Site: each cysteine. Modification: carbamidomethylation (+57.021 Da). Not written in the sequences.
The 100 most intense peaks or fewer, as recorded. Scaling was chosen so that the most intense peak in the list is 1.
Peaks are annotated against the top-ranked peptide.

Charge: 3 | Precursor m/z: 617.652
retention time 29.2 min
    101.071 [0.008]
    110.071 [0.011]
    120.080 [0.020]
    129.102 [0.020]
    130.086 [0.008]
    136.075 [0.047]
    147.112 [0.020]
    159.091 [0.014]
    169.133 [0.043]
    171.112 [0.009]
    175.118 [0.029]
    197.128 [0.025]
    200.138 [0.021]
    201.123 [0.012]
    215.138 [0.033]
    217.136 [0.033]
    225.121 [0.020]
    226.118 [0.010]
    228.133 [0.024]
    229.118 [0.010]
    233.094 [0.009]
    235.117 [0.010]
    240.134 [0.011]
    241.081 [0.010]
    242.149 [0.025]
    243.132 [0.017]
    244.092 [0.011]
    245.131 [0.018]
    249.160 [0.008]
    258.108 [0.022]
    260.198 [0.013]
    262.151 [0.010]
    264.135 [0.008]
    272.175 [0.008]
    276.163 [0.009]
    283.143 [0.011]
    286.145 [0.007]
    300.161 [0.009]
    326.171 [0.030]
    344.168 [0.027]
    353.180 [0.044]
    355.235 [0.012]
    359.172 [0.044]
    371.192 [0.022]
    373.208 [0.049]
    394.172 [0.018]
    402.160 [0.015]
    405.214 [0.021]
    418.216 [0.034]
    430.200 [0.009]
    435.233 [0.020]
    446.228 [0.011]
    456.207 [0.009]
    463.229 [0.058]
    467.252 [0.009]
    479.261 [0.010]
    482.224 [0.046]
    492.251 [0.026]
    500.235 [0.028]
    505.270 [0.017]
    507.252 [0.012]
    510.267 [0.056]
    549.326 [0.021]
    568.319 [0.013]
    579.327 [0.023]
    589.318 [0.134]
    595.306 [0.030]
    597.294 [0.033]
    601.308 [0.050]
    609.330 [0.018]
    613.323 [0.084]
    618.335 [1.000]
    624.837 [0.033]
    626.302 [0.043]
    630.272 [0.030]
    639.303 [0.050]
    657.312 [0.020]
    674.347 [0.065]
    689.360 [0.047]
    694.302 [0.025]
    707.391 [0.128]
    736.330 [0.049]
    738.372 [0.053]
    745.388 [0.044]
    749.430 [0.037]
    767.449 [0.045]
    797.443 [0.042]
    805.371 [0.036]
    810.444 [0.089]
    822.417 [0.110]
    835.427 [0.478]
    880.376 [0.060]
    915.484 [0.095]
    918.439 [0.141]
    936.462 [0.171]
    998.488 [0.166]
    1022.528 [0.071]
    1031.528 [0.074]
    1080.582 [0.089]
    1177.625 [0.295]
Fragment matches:
- 101.071: Imm-Q
- 110.071: Imm-H
- 129.102: y1-H2O
- 130.086: y1-NH3
- 147.112: y1
- 217.136: a2
- 240.134: int APA
- 245.131: b2
- 260.198: y2
- 353.180: int QEL-H2O
- 359.172: b3
- 371.192: int QEL
- 505.270: y8++
- 589.318: y10++
- 624.837: y11++
- 657.312: b6-NH3
- 674.347: b6
- 738.372: y13-NH3++
- 749.430: y6-H2O
- 767.449: y6
- 1080.582: y9
- 1177.625: y10
Putative peptide: LMNLMAPANQHQELIK 90%
PTMs: none
Formula: C80H135N23O23S2
Calculated mass: 1849.9543 Da
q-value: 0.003
Measured neutral mass: 1849.934 Da
Order not shown by the fragments: L1-M2, L4-M5, N9-Q10, H11-L14
Probable second peptide in the scan: SANEVEVALNDGTSTTLK (3+, m/z 616.97): b4 402.160, y5 549.326, b6 630.272, y7 707.391, y8 822.417, y9 936.462

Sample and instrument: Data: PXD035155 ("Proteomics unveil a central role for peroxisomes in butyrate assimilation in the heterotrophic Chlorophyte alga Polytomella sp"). The sample is from Polytomella sp. SAG 198.80. Experimental condition: strain: SAG 198.80; material: cells; medium: HBP medium with butyrate (1 gC/L); time: exponential growth phase. Enzymatic digestion was performed using trypsin. The measurements were made on Q Exactive HF.